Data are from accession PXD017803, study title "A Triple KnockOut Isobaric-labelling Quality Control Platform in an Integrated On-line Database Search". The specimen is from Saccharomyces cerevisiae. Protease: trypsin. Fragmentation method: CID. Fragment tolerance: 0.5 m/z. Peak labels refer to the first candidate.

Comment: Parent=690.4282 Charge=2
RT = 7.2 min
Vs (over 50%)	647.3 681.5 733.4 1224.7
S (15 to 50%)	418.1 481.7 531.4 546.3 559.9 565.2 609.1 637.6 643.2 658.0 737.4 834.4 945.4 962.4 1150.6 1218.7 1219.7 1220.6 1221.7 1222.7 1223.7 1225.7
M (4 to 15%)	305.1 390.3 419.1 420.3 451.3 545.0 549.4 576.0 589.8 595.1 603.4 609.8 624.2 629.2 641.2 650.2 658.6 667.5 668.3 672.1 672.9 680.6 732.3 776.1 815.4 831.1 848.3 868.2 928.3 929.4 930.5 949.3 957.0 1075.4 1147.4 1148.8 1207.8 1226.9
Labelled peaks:
390.3  a1
418.1  b1 or y6^2
451.3  y1
481.7  y7^2
546.3  b2
565.2  y3
629.2  b3-18
647.3  b3
681.5  p-18^2
733.4  y5
815.4  b5
834.4  y6
945.4  y7-17
962.4  y7
Best match: (+304.21)-LQTPAGGK(+304.21)
P(correct): 0.95
Alternative assignments: none found
PTMs: an iTRAQ 8-plex tag on the N-terminus and an iTRAQ 8-plex tag on K8; Calculated monoisotopic mass: 1378.8394 Da; Error: +1.8 ppm; Explained intensity: 38%; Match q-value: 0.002; Source protein: Nucleolar protein 16 (NOP16, P40007); Residues: 59-66; Precursor neutral mass: 1378.842 Da; Residues the ladder does not order: P4-A5